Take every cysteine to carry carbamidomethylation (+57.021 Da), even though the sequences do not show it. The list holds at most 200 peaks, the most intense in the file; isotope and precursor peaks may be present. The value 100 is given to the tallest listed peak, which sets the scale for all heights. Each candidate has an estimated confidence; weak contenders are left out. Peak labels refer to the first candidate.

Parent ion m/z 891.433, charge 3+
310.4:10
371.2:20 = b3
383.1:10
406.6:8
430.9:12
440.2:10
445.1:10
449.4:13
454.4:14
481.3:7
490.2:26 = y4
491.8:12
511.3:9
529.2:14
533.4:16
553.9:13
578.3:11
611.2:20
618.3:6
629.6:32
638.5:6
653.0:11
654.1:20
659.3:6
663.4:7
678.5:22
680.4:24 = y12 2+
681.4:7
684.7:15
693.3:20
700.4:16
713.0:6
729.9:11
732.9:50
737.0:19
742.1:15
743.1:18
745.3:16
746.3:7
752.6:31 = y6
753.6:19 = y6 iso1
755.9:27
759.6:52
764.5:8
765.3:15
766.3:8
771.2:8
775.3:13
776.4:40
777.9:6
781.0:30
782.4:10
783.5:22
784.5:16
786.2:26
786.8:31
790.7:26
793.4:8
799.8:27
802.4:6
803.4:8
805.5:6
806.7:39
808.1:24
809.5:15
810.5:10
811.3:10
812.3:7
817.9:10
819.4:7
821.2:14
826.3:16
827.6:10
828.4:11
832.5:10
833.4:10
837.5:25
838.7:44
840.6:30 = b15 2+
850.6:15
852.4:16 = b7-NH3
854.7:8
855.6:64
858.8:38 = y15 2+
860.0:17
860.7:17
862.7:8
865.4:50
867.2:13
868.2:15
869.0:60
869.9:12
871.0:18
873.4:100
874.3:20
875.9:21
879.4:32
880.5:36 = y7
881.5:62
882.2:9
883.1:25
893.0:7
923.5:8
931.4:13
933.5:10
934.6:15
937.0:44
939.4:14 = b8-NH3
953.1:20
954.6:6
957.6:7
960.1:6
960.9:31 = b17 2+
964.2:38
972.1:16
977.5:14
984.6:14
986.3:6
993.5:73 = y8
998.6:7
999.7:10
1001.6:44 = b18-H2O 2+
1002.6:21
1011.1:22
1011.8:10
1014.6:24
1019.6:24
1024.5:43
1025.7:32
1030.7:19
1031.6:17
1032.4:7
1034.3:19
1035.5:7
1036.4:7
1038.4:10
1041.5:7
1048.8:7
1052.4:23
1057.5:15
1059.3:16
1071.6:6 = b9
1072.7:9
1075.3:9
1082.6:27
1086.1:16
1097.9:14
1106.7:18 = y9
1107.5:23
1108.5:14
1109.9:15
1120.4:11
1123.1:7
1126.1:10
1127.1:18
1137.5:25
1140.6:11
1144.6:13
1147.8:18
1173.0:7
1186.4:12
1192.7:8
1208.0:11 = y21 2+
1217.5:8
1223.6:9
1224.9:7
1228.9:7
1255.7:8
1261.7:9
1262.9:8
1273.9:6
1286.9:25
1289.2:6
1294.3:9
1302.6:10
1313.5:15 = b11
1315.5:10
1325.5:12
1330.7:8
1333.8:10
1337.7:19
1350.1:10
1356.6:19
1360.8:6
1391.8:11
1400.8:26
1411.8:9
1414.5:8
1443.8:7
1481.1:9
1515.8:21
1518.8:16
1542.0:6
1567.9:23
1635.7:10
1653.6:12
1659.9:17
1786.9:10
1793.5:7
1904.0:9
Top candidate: EQIFSTYSDNQPGVLIQVYEGER
Conf.: 55%
Competing matches: EQLFSTYSDNQPGVLIQVYEGER (confidence 30%)
Mass alone cannot separate the I and L versions.
Measured neutral mass: 2671.277 Da

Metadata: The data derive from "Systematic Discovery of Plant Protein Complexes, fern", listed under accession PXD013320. The origin of the sample is Ceratopteris richardii. The sample: run type: fraction series; material: frond extract; extract: native extract, size exclusion chromatography. Proteolysis was carried out with trypsin. Instrument | Orbitrap Fusion. Fragment tolerance: 0.5 m/z.